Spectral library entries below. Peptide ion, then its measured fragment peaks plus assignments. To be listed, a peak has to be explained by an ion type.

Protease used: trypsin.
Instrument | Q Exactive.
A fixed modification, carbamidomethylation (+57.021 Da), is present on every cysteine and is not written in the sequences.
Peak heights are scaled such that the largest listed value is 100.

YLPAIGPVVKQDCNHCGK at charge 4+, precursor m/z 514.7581
155.081	9	int. GP
169.097	75	int. PA
169.133	8	int. PV-CO
197.128	7	int. PV
204.135	6	y2
228.170	6	int. VK
249.159	100	a2
254.149	14	int. GPV
277.154	18	b2
282.180	11	int. LPA
339.202	15	int. PAIG
353.217	8	int. GPVV
364.164	18	y3
445.720	34	y16++++
445.970	33	y16++++ isotope
481.226	16	y12+++
500.233	18	y13+++
501.226	6	y4
535.323	10	int. PAIGPV
537.927	7	y14+++
565.229	6	y9-NH3++
573.741	19	y9++
593.957	14	y16+++
623.275	23	y10++
672.809	10	y11++
721.336	30	y12++
741.335	15	y13-NH3++
749.846	68	y13++
775.295	9	y6
797.878	7	y14-NH3++
806.388	32	y14++
841.906	24	y15++
890.321	12	y7
1001.357	9	y8-NH3
1018.379	16	y8
1146.474	16	y9
1245.544	7	y10
Chance of being right: 0.99

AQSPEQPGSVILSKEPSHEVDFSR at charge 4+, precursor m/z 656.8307
183.076	40	b2-NH3
185.092	13	int. SP
199.107	11	int. PE-CO
200.103	68	b2
216.134	8	int. SK
227.102	28	int. PE
287.135	24	b3
296.124	17	int. SPE-H2O
314.134	17	int. SPE
341.181	11	int. PGSV
355.161	42	int. PEQ
409.219	23	y3
442.192	22	int. QSPE
445.211	9	y7++
454.265	10	int. PGSVI
524.246	9	y4
537.253	22	y9++
592.769	10	y10-H2O++
623.315	15	y5
662.009	30	y18+++
665.823	9	y11++
709.338	30	y12++
752.356	15	y6
765.881	34	y13++
780.061	14	y21+++
809.071	9	y22+++
809.405	16	y22+++ isotope
822.422	25	y14++
943.982	10	y17++
992.510	100	y18++
1048.029	11	y19-NH3++
1073.500	59	y9
1202.544	18	y10
1417.672	15	y12
1530.754	9	y13
Chance of being right: 0.99

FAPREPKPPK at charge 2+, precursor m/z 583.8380
84.081	6	imm(K-NH3)
120.081	16	imm(F)
129.102	7	y1-H2O
147.113	6	y1
191.118	18	a2
195.113	3	int. PP
219.113	10	b2
226.155	10	y2-H2O
244.165	28	y2
323.207	13	y3-H2O
341.218	100	y3
453.253	3	b8-H2O++
462.258	37	b8++
465.779	5	y8-H2O++
466.273	8	y8-NH3++
472.267	3	b4
474.785	19	y8++
510.304	4	y9++
510.787	5	b9++
566.369	3	y5
573.313	4	a5
574.833	26	precursor-H2O++
601.308	15	b5
608.350	8	int. PREPK
705.403	6	int. PREPKP
826.456	94	b7
923.509	5	b8
931.535	2	y8-NH3
948.562	10	y8
Chance of being right: 0.99

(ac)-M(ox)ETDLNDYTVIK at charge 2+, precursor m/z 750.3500
129.102	9	y1-H2O
130.086	8	y1-NH3
136.075	3	imm(Y)
147.113	20	y1
162.058	11	a1
190.053	100	b1
255.097	10	b2-CH4SO
260.196	18	y2
319.095	11	b2
328.113	9	int. ETD-H2O
346.123	9	int. ETD
359.264	8	y3
420.142	6	b3
460.312	13	y4
517.159	6	b4-H2O
535.168	7	b4
623.376	12	y5
718.349	4	precursor-CH4SO++
738.401	8	y6
852.445	21	y7
965.528	11	y8
1080.557	15	y9
1181.605	12	y10
1310.647	17	y11
Chance of being right: 0.99

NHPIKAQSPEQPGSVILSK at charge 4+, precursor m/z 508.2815
147.113	11	y1
224.117	9	a2
227.102	9	int. PE
234.145	33	y2
235.082	49	b2-NH3
244.129	10	int. GSV
252.109	100	b2
341.181	12	int. PGSV
347.229	30	y3
355.161	11	int. PEQ
391.743	11	y8-H2O++
400.748	43	y8++
438.738	15	b8++
454.266	11	int. PGSVI
460.313	29	y4
543.277	12	b10-NH3++
551.786	47	b10++
559.380	10	y5
607.299	12	b11-NH3++
615.815	13	b11++
625.367	11	int. PIKAQS
646.412	17	y6
703.436	28	y7
782.483	9	y8-H2O
800.488	38	y8
Chance of being right: 0.99